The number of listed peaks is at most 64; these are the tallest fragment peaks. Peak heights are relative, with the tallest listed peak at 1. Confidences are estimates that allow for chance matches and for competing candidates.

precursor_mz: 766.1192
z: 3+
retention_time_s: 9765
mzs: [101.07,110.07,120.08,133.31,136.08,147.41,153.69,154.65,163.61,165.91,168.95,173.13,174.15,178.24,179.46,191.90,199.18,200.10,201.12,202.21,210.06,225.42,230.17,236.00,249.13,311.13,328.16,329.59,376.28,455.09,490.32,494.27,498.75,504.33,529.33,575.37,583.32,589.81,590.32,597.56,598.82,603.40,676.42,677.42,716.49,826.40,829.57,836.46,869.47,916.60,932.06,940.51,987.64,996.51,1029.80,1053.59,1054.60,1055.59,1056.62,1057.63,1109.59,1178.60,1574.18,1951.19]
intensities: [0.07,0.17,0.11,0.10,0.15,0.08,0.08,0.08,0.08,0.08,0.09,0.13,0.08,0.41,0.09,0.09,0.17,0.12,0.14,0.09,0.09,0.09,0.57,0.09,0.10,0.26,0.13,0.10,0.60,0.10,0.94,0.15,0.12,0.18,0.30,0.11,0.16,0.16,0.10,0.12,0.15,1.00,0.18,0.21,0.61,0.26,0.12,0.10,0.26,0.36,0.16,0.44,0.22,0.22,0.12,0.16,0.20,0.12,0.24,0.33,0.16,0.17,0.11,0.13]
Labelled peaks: 101.07 [a1] | 173.13 [internal IS-CO] | 200.10 [b2] | 201.12 [internal IS] | 230.17 [whole tag] | 311.13 [b3-NH3] | 328.16 [b3] | 376.28 [y1] | 490.32 [y2] | 494.27 [b5-H2O] | 583.32 [b6] | 603.40 [y3] | 716.49 [y4] | 826.40 [b8] | 829.57 [y5] | 916.60 [y6] | 987.64 [y7] | 996.51 [b10] | 1109.59 [b11] | 1951.19 [y17-H2O]
Matches:
* QAQLAAENLGISLASLLLNK(tmt) [99%]
Mods: a TMT 6/10/11-plex tag on K20 | Mass error: -0.3 ppm | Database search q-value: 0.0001 | Taxon: Felis catus | Observed mass: 2295.336 Da | Order taken from the database: Q1-A2, L4-A6, E7-N8, L9-G10, S12-L13

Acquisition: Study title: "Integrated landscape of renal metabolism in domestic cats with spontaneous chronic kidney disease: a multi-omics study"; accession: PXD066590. Sampled organism(s): Felis catus. Experimental condition: material: kidney medulla. Digest: trypsin. MS/MS acquired on Orbitrap Fusion Lumos.